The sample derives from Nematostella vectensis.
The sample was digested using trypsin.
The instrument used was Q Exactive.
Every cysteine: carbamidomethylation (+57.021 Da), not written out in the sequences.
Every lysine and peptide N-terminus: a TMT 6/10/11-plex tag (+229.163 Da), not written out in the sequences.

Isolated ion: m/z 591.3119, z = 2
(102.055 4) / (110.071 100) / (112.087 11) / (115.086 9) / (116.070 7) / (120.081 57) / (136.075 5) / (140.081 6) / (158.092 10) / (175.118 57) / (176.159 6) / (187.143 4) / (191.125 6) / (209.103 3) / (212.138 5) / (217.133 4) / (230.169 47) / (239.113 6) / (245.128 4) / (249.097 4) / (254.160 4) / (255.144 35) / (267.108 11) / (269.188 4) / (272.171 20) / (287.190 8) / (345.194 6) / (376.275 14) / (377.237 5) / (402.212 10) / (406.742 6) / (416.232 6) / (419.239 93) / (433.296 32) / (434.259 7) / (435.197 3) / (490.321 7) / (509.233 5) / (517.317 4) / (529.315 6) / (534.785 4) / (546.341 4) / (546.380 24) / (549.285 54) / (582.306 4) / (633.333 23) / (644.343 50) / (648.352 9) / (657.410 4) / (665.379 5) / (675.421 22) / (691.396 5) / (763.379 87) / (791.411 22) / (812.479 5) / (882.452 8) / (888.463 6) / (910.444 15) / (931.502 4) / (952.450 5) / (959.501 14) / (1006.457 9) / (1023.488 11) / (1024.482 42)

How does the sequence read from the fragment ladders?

For precursor m/z 591.3119 and charge 2+: neutral mass 1180.609 Da.

The y ladder begins at 19.018 (water plus a proton) and is read from the C-terminus:
y1 175.118: +156.100 = R
y2 272.171: +97.053 = P
y3 419.239: +147.068 = F
y5 633.333: +214.094 = a mass that would fit D + V
Step from the last y ion to MH+: 548.28 = an unassigned stretch

b ladder, read from the N-terminal end, beginning with a proton (1.007):
b1 287.190: +286.183 = G with the terminal +229.16
b2 434.259: +147.069 = F
b3 549.285: +115.026 = D
b4 648.352: +99.067 = V
b5 763.379: +115.027 = D
b6 910.444: +147.065 = F
From the last b ion to the whole peptide (MH+, less water): 253.16 = a mass that would fit P + R

It matches GFDVDFPR, which is 1180.608 Da by calculation.

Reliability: 99%
Assignments: y1 = 175.118, y2 = 272.171, y3 = 419.239, y5 = 633.333, b1 = 287.190, b2 = 434.259, b3 = 549.285, b4 = 648.352, b5 = 763.379, b6 = 910.444, y1-NH3 = 158.092, y2-H2O = 254.160, y2-NH3 = 255.144, y3-NH3 = 402.212, a6 = 882.452, prec-H2O^2+ = 582.306, int(FP-CO) = 217.133, int(FP) = 245.128, Imm-R-NH3 = 112.087, Imm-F = 120.081, tag ion = 230.169